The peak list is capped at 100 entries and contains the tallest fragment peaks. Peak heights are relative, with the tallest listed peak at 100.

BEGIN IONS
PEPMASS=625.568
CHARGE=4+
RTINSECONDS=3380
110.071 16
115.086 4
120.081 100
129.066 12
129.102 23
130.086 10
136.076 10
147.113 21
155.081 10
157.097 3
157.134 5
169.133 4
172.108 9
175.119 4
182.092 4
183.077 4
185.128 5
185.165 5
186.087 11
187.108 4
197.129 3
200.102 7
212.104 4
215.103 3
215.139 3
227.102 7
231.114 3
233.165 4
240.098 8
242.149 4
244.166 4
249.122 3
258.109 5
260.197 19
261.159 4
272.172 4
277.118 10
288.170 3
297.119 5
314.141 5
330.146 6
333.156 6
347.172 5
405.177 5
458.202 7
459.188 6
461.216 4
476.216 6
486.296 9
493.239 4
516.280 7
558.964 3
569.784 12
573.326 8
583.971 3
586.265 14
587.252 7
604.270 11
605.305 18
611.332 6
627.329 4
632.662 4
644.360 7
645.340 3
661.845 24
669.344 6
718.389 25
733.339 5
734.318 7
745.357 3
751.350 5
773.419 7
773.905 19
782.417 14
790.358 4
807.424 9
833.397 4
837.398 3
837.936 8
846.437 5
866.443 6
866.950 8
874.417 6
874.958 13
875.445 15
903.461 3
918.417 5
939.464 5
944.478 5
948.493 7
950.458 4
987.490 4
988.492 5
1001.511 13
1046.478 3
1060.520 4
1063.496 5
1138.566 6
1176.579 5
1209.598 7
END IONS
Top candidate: QAFEQFGQQLLAHGHYASPEIK, almost certain
Mods: none
Formula: C114H167N31O33
Calculated monoisotopic mass: 2498.2343 Da
Measured neutral mass: 2498.243 Da
Termini: one end was not made by the enzyme
Residues whose order the peaks leave open: Q1-A2, P19-E20
Peak assignments: 147.113 [y1], 260.197 [y2], 486.296 [y4], 573.326 [y5], 644.360 [y6], 807.424 [y7], 944.478 [y8], 1001.511 [y9], 1138.566 [y10], 569.784 [y10^2+], 1209.598 [y11], 605.305 [y11^2+], 661.845 [y12^2+], 718.389 [y13^2+], 782.417 [y14^2+], 846.437 [y15^2+], 874.958 [y16^2+], 948.493 [y17^2+], 632.662 [y17^3+], 200.102 [b2], 347.172 [b3], 476.216 [b4], 604.270 [b5], 751.350 [b6], 129.102 [y1-H2O], 130.086 [y1-NH3], 627.329 [y6-NH3], 773.419 [y14-H2O^2+], 773.905 [y14-NH3^2+], 837.936 [y15-NH3^2+], 866.443 [y16-NH3^2+], 182.092 [b2-H2O], 183.077 [b2-NH3], 330.146 [b3-NH3], 458.202 [b4-H2O], 459.188 [b4-NH3], 586.265 [b5-H2O], 587.252 [b5-NH3], 733.339 [b6-H2O], 734.318 [b6-NH3], 790.358 [b7-H2O], 918.417 [b8-H2O], 1046.478 [b9-H2O], 172.108 [a2], 157.134 [int(LA-CO)], 185.128 [int(LA)], 186.087 [int(GQ)], 227.102 [int(PE)], 240.098 [int(EQ-H2O)], 242.149 [int(QL)], 249.122 [int(FE-CO)], 258.109 [int(EQ)], 277.118 [int(FE)], 333.156 [int(QFG)], 405.177 [int(FEQ)], 461.216 [int(QFGQ)], 110.071 [imm H], 120.081 [imm F], 136.076 [imm Y], 866.950 [y16-NH3^2+ isotope]

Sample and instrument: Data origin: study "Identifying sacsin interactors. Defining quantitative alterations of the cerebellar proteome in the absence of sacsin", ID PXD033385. Species in the dataset: Homo sapiens and Mus musculus. The digestion used trypsin. For these spectra the fragmentation method was HCD.